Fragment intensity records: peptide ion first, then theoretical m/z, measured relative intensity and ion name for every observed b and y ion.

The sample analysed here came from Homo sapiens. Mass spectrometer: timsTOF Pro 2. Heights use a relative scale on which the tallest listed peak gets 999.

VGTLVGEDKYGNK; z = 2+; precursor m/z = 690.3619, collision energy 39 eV
258.145 , 324 b3
261.156 , 271 y2
318.177 , 663 y3
371.229 , 271 b4
470.297 , 185 b5
481.241 , 434 y4
527.319 , 377 b6
609.336 , 249 y5
656.361 , 241 b7
724.362 , 155 y6
853.405 , 268 y7
910.427 , 840 y8
1009.495 , 999 y9
1062.547 , 128 b10
1119.568 , 185 b11
1122.579 , 192 y10
1223.627 , 260 y11
1233.611 , 226 b12
1280.648 , 245 y12

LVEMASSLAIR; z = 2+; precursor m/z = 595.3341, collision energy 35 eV
213.160 , 982 b2
342.202 , 999 b3
718.344 , 415 b7
848.466 , 398 y8
977.508 , 711 y9
1076.577 , 186 y10

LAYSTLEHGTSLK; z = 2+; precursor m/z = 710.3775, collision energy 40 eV
260.197 , 655 y2
348.192 , 661 b3
435.224 , 675 b4
448.277 , 857 y4
505.298 , 398 y5
642.357 , 641 y6
771.400 , 999 y7
884.484 , 459 y8
915.457 , 790 b8
985.531 , 310 y9
1072.563 , 317 y10
1235.627 , 61 y11
1273.642 , 425 b12

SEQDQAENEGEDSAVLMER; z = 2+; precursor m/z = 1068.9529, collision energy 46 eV
304.162 , 940 y2
345.140 , 862 b3
435.202 , 725 y3
460.167 , 676 b4
548.286 , 676 y4
588.226 , 999 b5
647.354 , 206 y5
659.263 , 754 b6
718.392 , 735 y6
788.306 , 823 b7
805.424 , 480 y7
902.349 , 656 b8
920.451 , 666 y8
1031.391 , 842 b9
1049.493 , 676 y9
1106.515 , 999 y10
1217.455 , 460 b11
1235.557 , 774 y11
1349.600 , 490 y12
1478.643 , 548 y13
1549.680 , 333 y14
1589.620 , 529 b15

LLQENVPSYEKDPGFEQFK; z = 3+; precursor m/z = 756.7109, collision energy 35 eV
227.175 , 333 b2
551.282 , 381 y4
612.798 , 756 y10²⁺
697.388 , 62 b6
708.854 , 326 b12²⁺
737.846 , 700 y12²⁺
757.380 , 999 b13²⁺
786.372 , 666 y13²⁺
835.907 , 465 y14²⁺
852.425 , 416 y7
957.449 , 472 y16²⁺
967.452 , 139 y8
1021.479 , 895 y17²⁺
1044.536 , 326 b9
1078.021 , 375 y18²⁺
1571.738 , 62 y13

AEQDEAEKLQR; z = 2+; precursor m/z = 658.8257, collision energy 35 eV
329.146 , 884 b3
416.262 , 689 y3
444.173 , 999 b4
544.357 , 539 y4
573.215 , 964 b5
673.399 , 562 y5
744.436 , 712 y6
773.295 , 609 b7
873.479 , 700 y7
988.506 , 471 y8
1116.564 , 390 y9

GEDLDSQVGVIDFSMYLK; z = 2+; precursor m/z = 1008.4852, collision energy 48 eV
260.197 , 404 y2
302.098 , 404 b3
415.182 , 313 b4
423.260 , 372 y3
530.209 , 994 b5
554.301 , 324 y4
617.241 , 377 b6
641.333 , 845 y5
745.300 , 617 b7
788.401 , 292 y6
844.368 , 999 b8
901.390 , 377 b9
903.428 , 643 y7
1000.458 , 446 b10
1016.512 , 112 y8
1115.581 , 106 y9
1172.602 , 771 y10
1228.569 , 170 b12
1271.670 , 372 y11
1375.638 , 266 b13
1399.729 , 138 y12
1486.761 , 186 y13
1601.788 , 122 y14

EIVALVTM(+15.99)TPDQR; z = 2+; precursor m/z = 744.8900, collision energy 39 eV
303.178 , 666 y2
413.239 , 999 b4
515.257 , 449 y4
526.324 , 170 b5
616.305 , 418 y5
625.392 , 457 b6
726.440 , 77 b7
763.340 , 837 y6
864.388 , 790 y7
963.456 , 333 y8
1076.541 , 651 y9
1147.578 , 178 y10
1246.646 , 201 y11
1314.661 , 403 b12

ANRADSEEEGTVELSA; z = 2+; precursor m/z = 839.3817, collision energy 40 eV
615.284 , 708 b6
676.351 , 999 y7
744.327 , 485 b7
873.370 , 805 b8
1002.412 , 359 b9
1160.481 , 417 b11
1259.550 , 398 b12
1388.592 , 815 b13

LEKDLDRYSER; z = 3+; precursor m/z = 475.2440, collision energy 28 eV
391.194 , 351 y3
469.738 , 512 y7²⁺
486.256 , 198 b4
527.252 , 371 y8²⁺
554.257 , 301 y4
591.299 , 941 y9²⁺
655.820 , 999 y10²⁺
710.358 , 248 y5

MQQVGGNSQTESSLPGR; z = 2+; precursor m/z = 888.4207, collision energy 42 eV
329.193 , 879 y3
388.165 , 999 b3
442.277 , 739 y4
487.233 , 519 b4
529.309 , 410 y5
544.255 , 400 b5
601.276 , 769 b6
616.341 , 769 y6
715.319 , 490 b7
745.384 , 509 y7
802.351 , 669 b8
846.432 , 460 y8
930.410 , 779 b9
974.490 , 240 y9
1031.458 , 519 b10
1061.522 , 480 y10
1160.500 , 410 b11
1232.587 , 420 y12
1289.608 , 430 y13
1388.676 , 500 y14
1447.648 , 629 b14
1516.735 , 230 y15

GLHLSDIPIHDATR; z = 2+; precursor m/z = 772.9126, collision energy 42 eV
308.172 , 866 b3
347.204 , 441 y3
421.256 , 403 b4
462.231 , 546 y4
508.288 , 353 b5
599.290 , 287 y5
623.315 , 436 b6
712.374 , 331 y6
736.399 , 563 b7
809.426 , 850 y7
833.452 , 326 b8
922.510 , 210 y8
1037.537 , 348 y9
1083.595 , 260 b10
1124.569 , 999 y10
1237.654 , 326 y11

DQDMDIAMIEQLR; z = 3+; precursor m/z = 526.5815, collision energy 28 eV
329.698 , 963 y5²⁺
545.304 , 999 y4
658.388 , 280 y5
718.271 , 410 b6
920.349 , 690 b8
1033.433 , 532 b9
1162.475 , 244 b10